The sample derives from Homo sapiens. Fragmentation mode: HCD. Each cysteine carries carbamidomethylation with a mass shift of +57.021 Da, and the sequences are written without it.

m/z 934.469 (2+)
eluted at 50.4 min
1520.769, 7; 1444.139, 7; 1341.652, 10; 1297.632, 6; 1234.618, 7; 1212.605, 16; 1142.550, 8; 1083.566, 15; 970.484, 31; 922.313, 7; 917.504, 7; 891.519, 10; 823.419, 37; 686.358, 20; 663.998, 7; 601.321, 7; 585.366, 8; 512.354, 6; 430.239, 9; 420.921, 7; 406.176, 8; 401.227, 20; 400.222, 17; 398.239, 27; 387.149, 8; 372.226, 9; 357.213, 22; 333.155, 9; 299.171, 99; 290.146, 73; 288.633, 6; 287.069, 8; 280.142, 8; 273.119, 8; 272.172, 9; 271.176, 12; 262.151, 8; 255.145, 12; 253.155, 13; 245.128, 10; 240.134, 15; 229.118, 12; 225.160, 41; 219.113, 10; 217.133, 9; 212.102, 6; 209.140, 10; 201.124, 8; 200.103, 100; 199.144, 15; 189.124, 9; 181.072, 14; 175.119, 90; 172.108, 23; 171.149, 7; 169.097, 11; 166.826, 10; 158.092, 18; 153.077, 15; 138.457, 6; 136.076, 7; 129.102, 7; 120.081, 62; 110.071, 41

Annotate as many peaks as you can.
y1 +R (175.119), y2 +P (272.172), y4 +GT (430.239), y6 +QQ (686.358), y7 +H (823.419), y8 +F (970.484), y9 +L (1083.566), y10 +E (1212.605), y11 +E (1341.652), b2 +(carb)-GV (200.103), b3 +V (299.171), b4 +V (398.239), y1-NH3 (158.092), y2-NH3 (255.145), a2 (172.108), a3 (271.176), internal VV-CO (171.149), internal VV (199.144), internal VE-CO (201.124), internal VE (229.118), immonium H (110.071), immonium F (120.081)

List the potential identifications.
(carb)-GVVVEEELFHQQGTPR
Chance of being right: 99%
Alternatives: -

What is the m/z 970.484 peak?
m/z 970.484 is assigned as y8, that is, the last 8 residues (FHQQGTPR), charge 1+.

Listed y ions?
y1, y2, y4, y6, y7, y8, y9, y10 and y11.

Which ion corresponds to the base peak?
The peak at m/z 200.103 is the ion b2, which here means the first 2 residues (GV), charge 1+.